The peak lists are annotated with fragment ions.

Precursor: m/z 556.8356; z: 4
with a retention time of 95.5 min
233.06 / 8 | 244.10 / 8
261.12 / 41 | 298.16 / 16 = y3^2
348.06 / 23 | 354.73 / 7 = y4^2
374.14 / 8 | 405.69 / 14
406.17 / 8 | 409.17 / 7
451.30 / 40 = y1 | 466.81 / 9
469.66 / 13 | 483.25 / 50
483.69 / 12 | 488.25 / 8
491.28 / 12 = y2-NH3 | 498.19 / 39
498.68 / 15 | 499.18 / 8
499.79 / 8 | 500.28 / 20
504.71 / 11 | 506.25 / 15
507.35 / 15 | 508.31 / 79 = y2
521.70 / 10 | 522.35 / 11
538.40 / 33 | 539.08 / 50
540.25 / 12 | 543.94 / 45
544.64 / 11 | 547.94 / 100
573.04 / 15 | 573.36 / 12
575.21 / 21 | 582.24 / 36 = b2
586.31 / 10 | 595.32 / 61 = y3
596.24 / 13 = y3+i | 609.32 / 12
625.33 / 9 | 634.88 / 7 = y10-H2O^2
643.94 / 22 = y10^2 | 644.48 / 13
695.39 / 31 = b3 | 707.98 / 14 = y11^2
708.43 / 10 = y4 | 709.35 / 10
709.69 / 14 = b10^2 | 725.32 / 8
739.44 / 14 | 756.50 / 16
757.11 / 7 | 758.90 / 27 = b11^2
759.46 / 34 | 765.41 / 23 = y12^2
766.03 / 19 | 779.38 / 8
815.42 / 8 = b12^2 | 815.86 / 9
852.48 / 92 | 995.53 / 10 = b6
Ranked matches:
1. [TMTpro]-NYIDQGIPLVVLSGK[TMTpro] (very strong)
Error: +0.4 ppm
Explained intensity: 32%
Bond coverage: 10 of 14
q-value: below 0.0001
Protein match: Aconitate hydratase (KY5_6133, A0A291QHG3)
Protein positions: 769-783
Species: Streptomyces formicae
Measured neutral mass: 2223.313 Da

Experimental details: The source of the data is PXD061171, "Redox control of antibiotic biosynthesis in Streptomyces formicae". In terms of species, the sample is from Streptomyces formicae. Sample details: material: whole-cell biomass; medium: SFM agar; time: 5 days growth. Proteolytic enzyme: trypsin. Note that the data were acquired on Orbitrap Eclipse with CID fragmentation. MS2 resolution: low (0.5 m/z tolerance).